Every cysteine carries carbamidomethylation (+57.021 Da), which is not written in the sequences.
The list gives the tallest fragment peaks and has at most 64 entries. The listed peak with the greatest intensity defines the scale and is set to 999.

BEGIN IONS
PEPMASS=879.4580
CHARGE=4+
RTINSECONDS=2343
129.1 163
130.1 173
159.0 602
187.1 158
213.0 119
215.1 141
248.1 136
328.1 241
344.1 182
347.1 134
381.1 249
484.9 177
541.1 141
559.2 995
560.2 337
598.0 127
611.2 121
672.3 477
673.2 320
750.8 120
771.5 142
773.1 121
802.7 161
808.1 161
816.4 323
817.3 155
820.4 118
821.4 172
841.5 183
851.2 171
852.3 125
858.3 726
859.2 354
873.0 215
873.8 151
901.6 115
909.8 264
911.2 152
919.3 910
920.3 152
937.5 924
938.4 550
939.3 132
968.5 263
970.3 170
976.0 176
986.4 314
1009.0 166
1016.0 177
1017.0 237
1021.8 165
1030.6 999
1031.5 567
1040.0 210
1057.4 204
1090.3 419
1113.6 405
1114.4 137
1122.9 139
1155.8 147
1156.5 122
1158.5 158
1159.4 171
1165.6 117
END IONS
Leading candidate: KNTPFLYDLVMTHALEWPSLTAQWLPDVTK
Certainty: 99%
Molecular formula: C165H248N38O45S
Monoisotopic mass: 3513.8006 Da
Precursor mass error: +0.6 ppm
Matched intensity: 48%
Backbone bonds with an ion: 13 of 29
Protein: Chromatin assembly factor 1 p55 subunit (Caf1-55, Q24572)
Protein positions: 30-59
Organism: Drosophila melanogaster
Residues the ladder does not order: K1-T3, P4-A14, P18-L20, P26-D27, T29-K30
Annotation: 159.0 = Imm-W, 215.1 = a2, 248.1 = y2, 344.1 = b3, 347.1 = y3, 541.1 = y5-H2O, 559.2 = y5, 560.2 = y5 13C, 672.3 = y6, 816.4 = b14++, 821.4 = y14++, 858.3 = y7, 859.2 = y7 13C, 873.0 = b15++, 937.5 = b16++, 968.5 = y8-H2O, 986.4 = y8, 1030.6 = b17++, 1057.4 = y9, 1113.6 = b19-H2O++, 1158.5 = y10

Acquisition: Organisms in this study: Drosophila melanogaster and Homo sapiens. Nuclear extracts, anti-FLAG agarose immunoprecipitation, S-Trap digestion with trypsin; nanoLC-MS/MS on C18 PepMap column, Orbitrap Fusion, positive mode top-speed DDA with ion-trap CID MS/MS, label free. Sample conditions: strain: S2. Peptides were generated by digestion with trypsin. Spectra were acquired on Orbitrap Fusion. Fragment tolerance: 0.5 m/z.